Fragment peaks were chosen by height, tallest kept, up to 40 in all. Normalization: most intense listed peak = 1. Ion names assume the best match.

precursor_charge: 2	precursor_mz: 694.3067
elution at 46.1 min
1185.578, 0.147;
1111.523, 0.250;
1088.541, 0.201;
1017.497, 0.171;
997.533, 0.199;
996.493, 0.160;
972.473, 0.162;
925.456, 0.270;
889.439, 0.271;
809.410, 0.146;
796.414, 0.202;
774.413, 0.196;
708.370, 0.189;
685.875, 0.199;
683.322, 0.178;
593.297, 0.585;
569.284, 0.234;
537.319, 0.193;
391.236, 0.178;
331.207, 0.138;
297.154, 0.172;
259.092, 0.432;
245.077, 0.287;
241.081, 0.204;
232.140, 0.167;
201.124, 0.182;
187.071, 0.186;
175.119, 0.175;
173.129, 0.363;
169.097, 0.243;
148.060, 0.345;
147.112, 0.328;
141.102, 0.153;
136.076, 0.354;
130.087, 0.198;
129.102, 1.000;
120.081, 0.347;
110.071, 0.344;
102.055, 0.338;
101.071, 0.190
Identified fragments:
148.060  y1
569.284  b5
683.322  b6
796.414  b7
925.456  b8
996.493  b9
1111.523  b10
259.092  y2-H2O
102.055  imm E
110.071  imm H
120.081  imm F
Peptide candidates:
- FGNHINLEADEE 99%
Elemental formula: C59H86N16O23 | Theoretical neutral mass: 1386.6052 Da | Explained intensity: 30% | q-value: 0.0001 | From protein: Prefoldin subunit 4 (100113653, A0A7M7G210) | Protein's organism: Nasonia vitripennis | Order taken from the database: F1-I5
Likely also present: SLPAQDSLQDVGR/2 at m/z 693.35, with y1 175.119, b2 201.124, y2 232.140, y7 774.413, y8 889.439, y9 1017.497, y10 1088.541

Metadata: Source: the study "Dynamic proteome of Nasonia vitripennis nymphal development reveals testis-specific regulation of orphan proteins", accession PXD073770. Sample source (organism): Nasonia vitripennis. Proteins were proteolysed with trypsin. Instrument = Q Exactive HF.